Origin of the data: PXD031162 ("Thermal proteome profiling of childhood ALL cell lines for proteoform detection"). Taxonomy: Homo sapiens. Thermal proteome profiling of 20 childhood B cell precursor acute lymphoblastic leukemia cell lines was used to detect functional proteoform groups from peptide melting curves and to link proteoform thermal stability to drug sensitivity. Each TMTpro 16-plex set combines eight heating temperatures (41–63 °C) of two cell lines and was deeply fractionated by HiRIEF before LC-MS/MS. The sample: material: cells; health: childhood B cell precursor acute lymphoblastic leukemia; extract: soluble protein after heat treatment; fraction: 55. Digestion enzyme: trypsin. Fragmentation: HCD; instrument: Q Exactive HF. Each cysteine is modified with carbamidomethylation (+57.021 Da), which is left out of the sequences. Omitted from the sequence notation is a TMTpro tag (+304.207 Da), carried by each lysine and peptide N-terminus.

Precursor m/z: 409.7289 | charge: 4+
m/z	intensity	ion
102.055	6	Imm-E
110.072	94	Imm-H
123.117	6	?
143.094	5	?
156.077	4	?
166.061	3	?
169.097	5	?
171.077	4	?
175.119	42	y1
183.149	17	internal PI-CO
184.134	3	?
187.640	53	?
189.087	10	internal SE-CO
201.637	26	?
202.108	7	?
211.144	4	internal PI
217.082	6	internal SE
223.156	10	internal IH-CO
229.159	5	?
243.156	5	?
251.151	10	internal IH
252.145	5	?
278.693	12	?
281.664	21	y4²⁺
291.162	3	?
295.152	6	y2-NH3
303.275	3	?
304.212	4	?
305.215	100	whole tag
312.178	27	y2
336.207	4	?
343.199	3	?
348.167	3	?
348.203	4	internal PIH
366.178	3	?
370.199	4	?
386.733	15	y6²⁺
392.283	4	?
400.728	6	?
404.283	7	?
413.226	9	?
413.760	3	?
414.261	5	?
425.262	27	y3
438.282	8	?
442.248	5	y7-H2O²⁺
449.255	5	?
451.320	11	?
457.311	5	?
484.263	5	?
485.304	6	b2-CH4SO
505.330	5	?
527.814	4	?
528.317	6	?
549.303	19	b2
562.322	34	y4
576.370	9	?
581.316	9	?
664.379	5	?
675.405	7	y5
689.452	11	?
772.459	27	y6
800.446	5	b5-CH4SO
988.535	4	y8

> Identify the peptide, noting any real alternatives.
PM[Oxidation]VSEPIHIHR [99%]

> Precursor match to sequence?
m/z calculated: 409.7295. Resulting error: -1.4 ppm.

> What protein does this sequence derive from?
Inositol hexakisphosphate and diphosphoinositol-pentakisphosphate kinase 2 (PPIP5K2, O43314), residues 950 to 960.

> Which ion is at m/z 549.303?
m/z 549.303 is due to b2, that is, the first 2 residues (PM), charge 1+.